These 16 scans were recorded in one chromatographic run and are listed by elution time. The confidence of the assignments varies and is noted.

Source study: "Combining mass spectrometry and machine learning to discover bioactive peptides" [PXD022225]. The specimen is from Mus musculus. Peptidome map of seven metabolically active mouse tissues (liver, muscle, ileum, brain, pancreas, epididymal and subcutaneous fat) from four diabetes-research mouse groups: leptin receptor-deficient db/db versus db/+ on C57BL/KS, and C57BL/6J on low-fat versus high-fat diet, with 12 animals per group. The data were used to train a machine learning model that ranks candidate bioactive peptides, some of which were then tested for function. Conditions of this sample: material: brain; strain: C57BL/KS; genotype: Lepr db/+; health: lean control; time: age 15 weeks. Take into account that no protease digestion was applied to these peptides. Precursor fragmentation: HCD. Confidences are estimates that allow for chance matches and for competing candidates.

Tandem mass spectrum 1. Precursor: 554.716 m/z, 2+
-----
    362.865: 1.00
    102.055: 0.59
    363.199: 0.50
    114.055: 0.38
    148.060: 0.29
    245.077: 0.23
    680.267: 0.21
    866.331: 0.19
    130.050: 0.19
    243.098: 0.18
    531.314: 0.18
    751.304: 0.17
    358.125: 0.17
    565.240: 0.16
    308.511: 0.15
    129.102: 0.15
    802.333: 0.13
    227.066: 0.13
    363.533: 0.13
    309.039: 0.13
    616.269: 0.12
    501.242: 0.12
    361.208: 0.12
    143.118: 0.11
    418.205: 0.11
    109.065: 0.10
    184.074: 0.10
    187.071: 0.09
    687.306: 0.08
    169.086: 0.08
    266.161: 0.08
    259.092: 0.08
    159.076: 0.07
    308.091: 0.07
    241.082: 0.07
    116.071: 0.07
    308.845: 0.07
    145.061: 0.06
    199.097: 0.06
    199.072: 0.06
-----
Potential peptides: no peptide assigned

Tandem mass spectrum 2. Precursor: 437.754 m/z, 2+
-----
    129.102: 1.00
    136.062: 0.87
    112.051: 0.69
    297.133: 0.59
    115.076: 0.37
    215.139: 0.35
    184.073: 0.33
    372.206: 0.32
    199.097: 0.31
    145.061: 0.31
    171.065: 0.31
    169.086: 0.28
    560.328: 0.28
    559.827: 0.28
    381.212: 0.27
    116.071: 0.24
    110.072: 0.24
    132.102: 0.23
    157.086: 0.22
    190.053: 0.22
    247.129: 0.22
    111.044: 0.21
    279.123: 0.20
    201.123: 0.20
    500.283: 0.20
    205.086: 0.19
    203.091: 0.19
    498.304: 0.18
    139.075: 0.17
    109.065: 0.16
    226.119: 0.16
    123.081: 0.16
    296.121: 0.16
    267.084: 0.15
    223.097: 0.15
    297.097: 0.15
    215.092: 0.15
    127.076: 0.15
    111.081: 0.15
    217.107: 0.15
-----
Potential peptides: {"SGNKIKDL": "uncertain"}
Marked peaks: y1 = 132.10 | b2 = 145.06 | y2 = 247.13 | b7(2+) = 372.21 | b5 = 500.28

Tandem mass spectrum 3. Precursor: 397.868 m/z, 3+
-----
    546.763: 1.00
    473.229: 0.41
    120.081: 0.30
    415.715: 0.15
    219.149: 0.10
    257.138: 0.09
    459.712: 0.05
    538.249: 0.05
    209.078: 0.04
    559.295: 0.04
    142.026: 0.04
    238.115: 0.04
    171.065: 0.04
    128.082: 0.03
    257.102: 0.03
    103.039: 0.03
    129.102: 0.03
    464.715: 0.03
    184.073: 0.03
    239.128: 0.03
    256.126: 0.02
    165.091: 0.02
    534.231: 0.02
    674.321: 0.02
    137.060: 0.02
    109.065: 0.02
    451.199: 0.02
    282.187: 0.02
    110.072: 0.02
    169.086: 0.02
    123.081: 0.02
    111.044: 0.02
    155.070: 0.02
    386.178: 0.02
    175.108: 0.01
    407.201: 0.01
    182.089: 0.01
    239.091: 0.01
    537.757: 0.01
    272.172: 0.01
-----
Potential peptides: {"VFDRDNNRVG": "secure"}
Bonds covered: 6 of 9
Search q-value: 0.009
Marked peaks: immonium F = 120.08 | y2 = 175.11 | a2 = 219.15 | internal RDN = 386.18 | y7-NH3(2+) = 407.20 | y7(2+) = 415.72 | y8-NH3(2+) = 464.72 | y8(2+) = 473.23 | internal FDRD = 534.23 | y9-H2O(2+) = 537.76 | y9-NH3(2+) = 538.25 | y9(2+) = 546.76 | y5 = 559.30 | y6 = 674.32

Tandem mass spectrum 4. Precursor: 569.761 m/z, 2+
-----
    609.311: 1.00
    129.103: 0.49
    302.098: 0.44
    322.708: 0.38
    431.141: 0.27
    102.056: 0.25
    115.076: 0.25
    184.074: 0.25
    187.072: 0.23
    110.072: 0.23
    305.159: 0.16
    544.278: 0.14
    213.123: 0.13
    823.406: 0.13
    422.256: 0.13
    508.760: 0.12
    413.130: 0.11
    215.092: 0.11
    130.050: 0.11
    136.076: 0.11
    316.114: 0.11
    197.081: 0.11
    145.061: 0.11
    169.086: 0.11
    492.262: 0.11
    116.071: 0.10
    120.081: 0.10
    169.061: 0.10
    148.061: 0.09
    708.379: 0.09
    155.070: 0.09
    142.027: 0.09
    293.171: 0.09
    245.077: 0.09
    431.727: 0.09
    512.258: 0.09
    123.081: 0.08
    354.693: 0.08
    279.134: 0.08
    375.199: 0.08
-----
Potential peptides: {"(ac)-SGEDVPHRAE": "secure"}
Bonds covered: 8 of 9
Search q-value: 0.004
Marked peaks: a1 = 102.06 | immonium H = 110.07 | b1 = 130.05 | y1 = 148.06 | b2-H2O = 169.06 | b2 = 187.07 | internal ED = 245.08 | internal GED = 302.10 | y5(2+) = 305.16 | b3 = 316.11 | y6(2+) = 354.69 | y3 = 375.20 | b4-H2O = 413.13 | b4 = 431.14 | y4 = 512.26 | y5 = 609.31 | y6 = 708.38 | y7 = 823.41

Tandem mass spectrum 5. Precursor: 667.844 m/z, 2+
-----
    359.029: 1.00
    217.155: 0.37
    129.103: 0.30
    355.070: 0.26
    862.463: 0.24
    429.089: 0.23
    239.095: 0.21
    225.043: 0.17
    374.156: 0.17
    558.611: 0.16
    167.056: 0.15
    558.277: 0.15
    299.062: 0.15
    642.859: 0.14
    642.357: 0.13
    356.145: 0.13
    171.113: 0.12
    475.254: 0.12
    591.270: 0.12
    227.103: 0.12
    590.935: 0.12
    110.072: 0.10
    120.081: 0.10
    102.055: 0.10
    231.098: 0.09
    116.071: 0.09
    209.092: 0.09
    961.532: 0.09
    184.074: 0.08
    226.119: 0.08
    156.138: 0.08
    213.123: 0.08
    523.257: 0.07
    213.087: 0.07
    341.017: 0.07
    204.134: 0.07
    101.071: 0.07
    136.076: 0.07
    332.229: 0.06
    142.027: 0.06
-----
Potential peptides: {"(ac)-TTEVGSASEVKKG": "probable"}
Bonds covered: 4 of 12
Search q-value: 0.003
Marked peaks: immonium E = 102.06 | a1 = 116.07 | y2 = 204.13 | b2-H2O = 227.10 | y3 = 332.23 | b3-H2O = 356.15 | b3 = 374.16 | y9 = 862.46 | y10 = 961.53

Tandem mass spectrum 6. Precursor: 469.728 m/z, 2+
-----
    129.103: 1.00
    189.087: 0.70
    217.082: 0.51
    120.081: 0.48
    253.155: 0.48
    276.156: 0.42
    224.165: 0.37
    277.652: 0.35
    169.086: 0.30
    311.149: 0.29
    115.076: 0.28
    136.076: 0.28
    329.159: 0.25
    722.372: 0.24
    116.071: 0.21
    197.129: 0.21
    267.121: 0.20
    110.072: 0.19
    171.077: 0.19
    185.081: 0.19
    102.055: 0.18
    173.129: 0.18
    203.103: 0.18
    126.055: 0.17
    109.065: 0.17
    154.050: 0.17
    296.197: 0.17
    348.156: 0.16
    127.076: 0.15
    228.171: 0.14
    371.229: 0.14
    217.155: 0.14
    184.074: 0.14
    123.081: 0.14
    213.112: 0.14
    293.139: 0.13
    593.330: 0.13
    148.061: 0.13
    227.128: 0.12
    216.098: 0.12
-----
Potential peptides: {"SEEAFVKE": "favoured"}
Marked peaks: immonium E = 102.06 | immonium F = 120.08 | y1 = 148.06 | a2 = 189.09 | b2 = 217.08 | y2 = 276.16 | internal EAF = 348.16 | y5 = 593.33 | y6 = 722.37

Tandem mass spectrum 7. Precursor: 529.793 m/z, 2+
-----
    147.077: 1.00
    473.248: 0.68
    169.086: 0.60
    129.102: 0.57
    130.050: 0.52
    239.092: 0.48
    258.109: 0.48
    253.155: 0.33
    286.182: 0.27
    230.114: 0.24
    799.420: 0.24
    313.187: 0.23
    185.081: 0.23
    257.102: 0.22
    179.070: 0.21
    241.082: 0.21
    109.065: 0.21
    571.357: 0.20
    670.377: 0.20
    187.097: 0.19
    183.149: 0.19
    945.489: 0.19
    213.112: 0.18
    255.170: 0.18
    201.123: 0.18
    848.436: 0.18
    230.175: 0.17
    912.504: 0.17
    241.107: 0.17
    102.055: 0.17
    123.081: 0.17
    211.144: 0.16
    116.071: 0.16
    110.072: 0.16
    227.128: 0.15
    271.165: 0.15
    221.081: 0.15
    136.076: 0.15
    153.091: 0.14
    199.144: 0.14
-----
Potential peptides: {"LPTKETIEQ": "probable"}
Bonds covered: 4 of 8
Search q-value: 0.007
Marked peaks: immonium E = 102.06 | y1-NH3 = 130.05 | y1 = 147.08 | a2 = 183.15 | b2 = 211.14 | y2-H2O = 258.11 | y8(2+) = 473.25 | b6 = 670.38 | y7 = 848.44 | b8 = 912.50 | y8 = 945.49

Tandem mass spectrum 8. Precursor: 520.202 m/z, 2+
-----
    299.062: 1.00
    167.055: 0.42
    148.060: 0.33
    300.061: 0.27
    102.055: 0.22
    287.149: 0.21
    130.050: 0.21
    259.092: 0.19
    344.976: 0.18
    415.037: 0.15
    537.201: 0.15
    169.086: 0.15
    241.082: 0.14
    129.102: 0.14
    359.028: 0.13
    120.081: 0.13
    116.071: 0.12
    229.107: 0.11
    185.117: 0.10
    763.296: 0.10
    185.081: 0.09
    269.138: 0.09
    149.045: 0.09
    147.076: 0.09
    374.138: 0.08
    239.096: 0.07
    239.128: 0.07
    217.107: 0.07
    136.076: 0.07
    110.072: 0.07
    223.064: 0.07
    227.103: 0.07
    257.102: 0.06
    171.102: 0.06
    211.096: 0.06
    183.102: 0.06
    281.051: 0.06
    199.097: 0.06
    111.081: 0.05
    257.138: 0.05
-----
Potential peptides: {"YPM(ox)EPEEE": "favoured"}
Marked peaks: immonium E = 102.06 | y1-H2O = 130.05 | immonium Y = 136.08 | y1 = 148.06 | y2-H2O = 259.09 | b4 = 537.20 | b6 = 763.30

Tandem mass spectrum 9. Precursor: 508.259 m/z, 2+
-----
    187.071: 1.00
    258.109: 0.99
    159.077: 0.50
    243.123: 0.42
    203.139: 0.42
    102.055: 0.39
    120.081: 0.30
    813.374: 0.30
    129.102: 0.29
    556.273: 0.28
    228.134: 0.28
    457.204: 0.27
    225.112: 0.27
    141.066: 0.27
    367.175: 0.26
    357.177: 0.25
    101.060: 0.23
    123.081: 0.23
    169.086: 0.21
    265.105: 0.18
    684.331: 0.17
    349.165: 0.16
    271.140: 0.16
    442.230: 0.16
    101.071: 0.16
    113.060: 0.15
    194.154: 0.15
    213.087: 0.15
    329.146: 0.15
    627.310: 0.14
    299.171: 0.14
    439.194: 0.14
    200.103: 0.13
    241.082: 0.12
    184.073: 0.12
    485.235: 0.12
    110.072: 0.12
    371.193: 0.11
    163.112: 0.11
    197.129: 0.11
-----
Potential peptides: {"GEAAGAVQELA": "secure"}
Bonds covered: 7 of 10
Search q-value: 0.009
Marked peaks: immonium Q = 101.07 | immonium E = 102.06 | a2 = 159.08 | b2 = 187.07 | internal AAG = 200.10 | y2 = 203.14 | internal VQ = 228.13 | b3 = 258.11 | internal AAGA = 271.14 | internal AVQ = 299.17 | b4 = 329.15 | internal VQE = 357.18 | internal QEL = 371.19 | b6-H2O = 439.19 | y4-H2O = 442.23 | b6 = 457.20 | b7 = 556.27 | b8 = 684.33 | b9 = 813.37

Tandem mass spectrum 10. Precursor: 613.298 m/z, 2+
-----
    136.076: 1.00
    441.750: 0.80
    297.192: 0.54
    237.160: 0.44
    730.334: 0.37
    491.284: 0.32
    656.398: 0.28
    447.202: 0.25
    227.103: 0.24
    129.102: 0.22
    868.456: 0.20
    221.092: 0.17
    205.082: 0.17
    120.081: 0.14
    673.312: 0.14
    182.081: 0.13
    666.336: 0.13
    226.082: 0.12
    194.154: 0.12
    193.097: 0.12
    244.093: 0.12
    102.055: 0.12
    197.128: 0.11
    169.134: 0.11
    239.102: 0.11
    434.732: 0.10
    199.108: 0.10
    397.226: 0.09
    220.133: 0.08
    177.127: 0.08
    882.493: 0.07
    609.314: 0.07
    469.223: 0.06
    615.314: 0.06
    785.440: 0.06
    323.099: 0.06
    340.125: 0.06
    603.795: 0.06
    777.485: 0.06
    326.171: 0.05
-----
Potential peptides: {"ENNPGVKFTGY": "probable"}
Bonds covered: 5 of 10
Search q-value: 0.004
Marked peaks: a1 = 102.06 | immonium F = 120.08 | immonium Y = 136.08 | y1 = 182.08 | y2-H2O = 221.09 | b2-H2O = 226.08 | y2 = 239.10 | b2 = 244.09 | b3-H2O = 340.13 | y8(2+) = 434.73 | y5 = 615.31 | y8 = 868.46

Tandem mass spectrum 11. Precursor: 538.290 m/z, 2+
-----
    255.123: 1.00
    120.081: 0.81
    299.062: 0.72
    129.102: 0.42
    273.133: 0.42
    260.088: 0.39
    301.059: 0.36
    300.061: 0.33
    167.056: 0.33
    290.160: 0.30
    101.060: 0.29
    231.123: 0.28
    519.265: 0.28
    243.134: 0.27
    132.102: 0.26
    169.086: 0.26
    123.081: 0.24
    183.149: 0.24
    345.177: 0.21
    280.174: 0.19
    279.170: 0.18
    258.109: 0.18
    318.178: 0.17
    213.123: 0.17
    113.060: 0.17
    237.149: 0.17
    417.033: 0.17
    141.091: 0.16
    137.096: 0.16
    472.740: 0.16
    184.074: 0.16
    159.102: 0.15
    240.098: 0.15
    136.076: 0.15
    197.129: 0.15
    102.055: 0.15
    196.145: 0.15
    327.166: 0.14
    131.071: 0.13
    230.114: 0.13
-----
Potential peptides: none found

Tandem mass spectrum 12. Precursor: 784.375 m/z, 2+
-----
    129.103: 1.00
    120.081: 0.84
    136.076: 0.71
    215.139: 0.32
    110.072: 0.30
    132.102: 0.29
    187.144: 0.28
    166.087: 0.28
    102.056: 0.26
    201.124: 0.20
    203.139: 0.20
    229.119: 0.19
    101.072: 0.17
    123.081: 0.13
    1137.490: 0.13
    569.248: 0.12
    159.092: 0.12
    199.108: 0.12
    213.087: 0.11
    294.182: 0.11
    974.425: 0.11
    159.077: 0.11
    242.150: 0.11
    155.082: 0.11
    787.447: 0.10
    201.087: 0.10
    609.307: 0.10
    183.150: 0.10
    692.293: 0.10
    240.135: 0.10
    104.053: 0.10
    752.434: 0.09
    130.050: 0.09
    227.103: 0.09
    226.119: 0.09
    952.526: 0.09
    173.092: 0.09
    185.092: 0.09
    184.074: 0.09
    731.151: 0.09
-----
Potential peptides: {"TGDTGM(ox)LPANYVEAI": "probable"}
Bonds covered: 6 of 14
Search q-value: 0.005
Marked peaks: immonium E = 102.06 | immonium M = 104.05 | y1 = 132.10 | immonium Y = 136.08 | b2 = 159.08 | y2 = 203.14 | b7 = 692.29 | b10 = 974.43 | b11 = 1137.49

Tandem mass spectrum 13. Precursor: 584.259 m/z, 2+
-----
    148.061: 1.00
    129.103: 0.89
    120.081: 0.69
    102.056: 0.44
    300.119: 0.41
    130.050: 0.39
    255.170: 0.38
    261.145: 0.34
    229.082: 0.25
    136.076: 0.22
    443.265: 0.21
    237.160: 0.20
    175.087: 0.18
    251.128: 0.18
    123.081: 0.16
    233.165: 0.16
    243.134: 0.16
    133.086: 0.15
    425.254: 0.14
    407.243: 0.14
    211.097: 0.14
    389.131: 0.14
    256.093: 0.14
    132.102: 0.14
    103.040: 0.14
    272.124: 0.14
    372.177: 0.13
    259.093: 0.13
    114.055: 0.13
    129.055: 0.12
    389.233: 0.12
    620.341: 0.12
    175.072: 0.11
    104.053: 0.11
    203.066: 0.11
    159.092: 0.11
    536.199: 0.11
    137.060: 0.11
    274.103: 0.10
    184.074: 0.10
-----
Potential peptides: {"DSADFLEELE": "probable"}
Bonds covered: 6 of 9
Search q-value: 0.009
Marked peaks: immonium E = 102.06 | immonium F = 120.08 | y1-H2O = 130.05 | y1 = 148.06 | a2 = 175.07 | b2 = 203.07 | y2-H2O = 243.13 | b3-H2O = 256.09 | y2 = 261.15 | b3 = 274.10 | y3-H2O = 372.18 | b4 = 389.13 | b5 = 536.20

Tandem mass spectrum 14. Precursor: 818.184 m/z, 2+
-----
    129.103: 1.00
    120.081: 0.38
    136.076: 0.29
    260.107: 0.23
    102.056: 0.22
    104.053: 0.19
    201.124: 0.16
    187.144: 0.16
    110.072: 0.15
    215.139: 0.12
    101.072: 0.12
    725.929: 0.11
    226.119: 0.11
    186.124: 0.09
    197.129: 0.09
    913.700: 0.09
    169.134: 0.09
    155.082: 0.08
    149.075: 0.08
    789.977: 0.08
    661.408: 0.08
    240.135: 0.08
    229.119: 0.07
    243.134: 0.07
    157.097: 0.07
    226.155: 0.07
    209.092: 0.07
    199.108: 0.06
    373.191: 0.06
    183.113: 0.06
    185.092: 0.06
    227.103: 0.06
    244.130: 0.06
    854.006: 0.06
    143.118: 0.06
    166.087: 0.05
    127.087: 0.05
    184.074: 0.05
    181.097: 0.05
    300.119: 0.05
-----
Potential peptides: not identified

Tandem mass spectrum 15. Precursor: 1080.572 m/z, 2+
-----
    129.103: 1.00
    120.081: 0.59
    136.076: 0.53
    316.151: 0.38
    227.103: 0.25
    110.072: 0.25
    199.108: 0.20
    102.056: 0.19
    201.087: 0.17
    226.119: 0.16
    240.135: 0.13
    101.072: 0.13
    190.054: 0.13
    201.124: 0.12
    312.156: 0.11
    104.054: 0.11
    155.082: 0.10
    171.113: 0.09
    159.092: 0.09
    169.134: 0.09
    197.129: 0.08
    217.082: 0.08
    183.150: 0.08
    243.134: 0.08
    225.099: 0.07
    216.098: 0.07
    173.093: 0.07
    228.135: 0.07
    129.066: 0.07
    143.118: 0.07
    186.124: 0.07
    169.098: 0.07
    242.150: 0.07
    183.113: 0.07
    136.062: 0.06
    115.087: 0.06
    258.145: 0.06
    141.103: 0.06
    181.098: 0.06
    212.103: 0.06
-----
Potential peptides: no peptide assigned

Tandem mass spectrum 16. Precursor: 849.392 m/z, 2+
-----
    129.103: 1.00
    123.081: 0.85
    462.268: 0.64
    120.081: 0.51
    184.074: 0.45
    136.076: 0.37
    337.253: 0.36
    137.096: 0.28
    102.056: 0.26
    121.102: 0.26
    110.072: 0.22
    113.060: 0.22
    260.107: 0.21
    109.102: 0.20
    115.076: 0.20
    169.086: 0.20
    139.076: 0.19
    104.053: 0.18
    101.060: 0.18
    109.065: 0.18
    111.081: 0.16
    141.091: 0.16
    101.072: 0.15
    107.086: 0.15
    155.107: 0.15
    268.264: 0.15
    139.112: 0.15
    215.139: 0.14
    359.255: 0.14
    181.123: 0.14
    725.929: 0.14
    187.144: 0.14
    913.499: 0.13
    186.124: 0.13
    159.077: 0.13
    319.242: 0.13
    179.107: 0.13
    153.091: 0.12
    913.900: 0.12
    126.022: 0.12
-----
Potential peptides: not identified